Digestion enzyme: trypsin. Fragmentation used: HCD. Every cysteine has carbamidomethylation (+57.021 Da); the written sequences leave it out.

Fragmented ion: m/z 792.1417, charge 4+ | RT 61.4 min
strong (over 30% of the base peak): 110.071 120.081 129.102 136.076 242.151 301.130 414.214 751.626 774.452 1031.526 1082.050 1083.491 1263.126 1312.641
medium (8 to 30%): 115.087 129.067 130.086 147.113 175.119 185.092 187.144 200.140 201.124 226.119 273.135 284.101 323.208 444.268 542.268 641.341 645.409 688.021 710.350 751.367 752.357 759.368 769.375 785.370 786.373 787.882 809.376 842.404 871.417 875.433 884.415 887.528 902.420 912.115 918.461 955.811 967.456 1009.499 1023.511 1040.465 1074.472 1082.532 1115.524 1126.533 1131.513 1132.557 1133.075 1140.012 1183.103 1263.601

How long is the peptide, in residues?
It contains 26 residues.

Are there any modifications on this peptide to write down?
None to report.

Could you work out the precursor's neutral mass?
3164.538 Da = 4 × (m/z − 1.00728).

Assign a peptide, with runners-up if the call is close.
YHIQVCTTTPCMLRDSDSILETLQRK, probability 0.99

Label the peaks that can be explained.
110.071 Imm-H, 129.102 y(1)-H2O, 130.086 y(1)-NH3, 136.076 Imm-Y, 147.113 y(1), 201.124 int. SI, 242.151 int. IQ, 273.135 a(2), 301.130 b(2), 323.208 y(5) 2+, 414.214 b(3), 444.268 y(7) 2+, 542.268 b(4), 641.341 b(5), 645.409 y(5), 688.021 y(17) 3+, 774.452 y(6), 787.882 precursor-NH3 4+, 842.404 y(21) 3+, 875.433 y(22) 3+, 884.415 b(7)-H2O, 887.528 y(7), 902.420 b(7), 955.811 y(24) 3+, 1031.526 y(17) 2+, 1074.472 b(18)-H2O 2+, 1082.050 y(18) 2+, 1083.491 b(18) 2+, 1131.513 b(19)-NH3 2+, 1132.557 y(19) 2+, 1140.012 b(19) 2+, 1183.103 y(20) 2+, 1263.126 y(21) 2+, 1312.641 y(22) 2+

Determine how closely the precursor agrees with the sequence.
Theoretical m/z 792.1427; mass error -1.3 ppm.

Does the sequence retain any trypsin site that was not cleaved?
Missed cleavages: 2; C-terminal to R14 and R25.